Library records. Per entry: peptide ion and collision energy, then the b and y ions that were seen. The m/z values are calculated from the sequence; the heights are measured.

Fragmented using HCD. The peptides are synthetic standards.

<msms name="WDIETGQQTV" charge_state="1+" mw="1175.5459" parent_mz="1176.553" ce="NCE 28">
<m_z>219.134 302.114 347.193 415.198 475.251 532.273 544.240 633.320 645.288 702.309 762.363 830.368 875.447 958.427 1059.474</m_z>
<int>11 48 31 100 13 13 65 60 61 23 18 76 16 62 39</int>
<ann>"y2" "b2" "y3" "b3" "y4" "y5" "b4" "y6" "b5" "b6" "y7" "b7" "y8" "b8" "b9"</ann>
</msms>

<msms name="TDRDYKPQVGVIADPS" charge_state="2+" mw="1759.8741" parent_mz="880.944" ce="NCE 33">
<m_z>203.103 217.082 318.130 373.183 488.210 502.251 502.743 552.278 580.788 630.323 651.273 686.865 722.383 779.368 779.897 876.421 982.520 1004.480 1103.548 1160.569 1259.638 1372.722 1443.759 1558.786</m_z>
<int>100 2 15 5 20 3 5 14 22 41 17 15 4 67 61 3 4 15 12 7 7 3 5 24</int>
<ann>"y2" "b2" "y3" "b3" "b4" "y5" "b8++" "b9++" "b10++" "b11++" "b5" "b12++" "b13++" "b6" "b14++" "b7" "y10" "b8" "b9" "b10" "b11" "b12" "b13" "b14"</ann>
</msms>

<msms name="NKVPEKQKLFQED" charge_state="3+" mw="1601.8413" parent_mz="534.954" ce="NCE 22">
<m_z>134.045 243.145 263.087 342.214 391.146 412.735 454.230 476.782 518.277 533.324 538.214 568.309 606.859 631.325 651.298 670.888 680.859 696.404 735.409 744.906 779.393 907.452</m_z>
<int>29 29 20 45 7 6 7 9 14 15 9 10 14 76 7 57 100 4 38 6 6 10</int>
<ann>"y1" "b2" "y2" "b3" "y3" "b7++" "y7++" "b8++" "y8++" "b9++" "y4" "b5" "b10++" "y10++" "y5" "b11++" "y11++" "b6" "b12++" "y12++" "y6" "y7"</ann>
</msms>

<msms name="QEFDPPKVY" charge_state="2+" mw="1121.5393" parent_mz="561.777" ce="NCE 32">
<m_z>182.081 258.108 281.150 302.179 405.177 409.245 506.297 520.204 603.350 617.257 714.309 718.377 865.445 994.488</m_z>
<int>12 8 7 6 2 4 12 4 100 2 2 3 3 2</int>
<ann>"y1" "b2" "y2" "y5++" "b3" "y3" "y4" "b4" "y5" "b5" "b6" "y6" "y7" "y8"</ann>
</msms>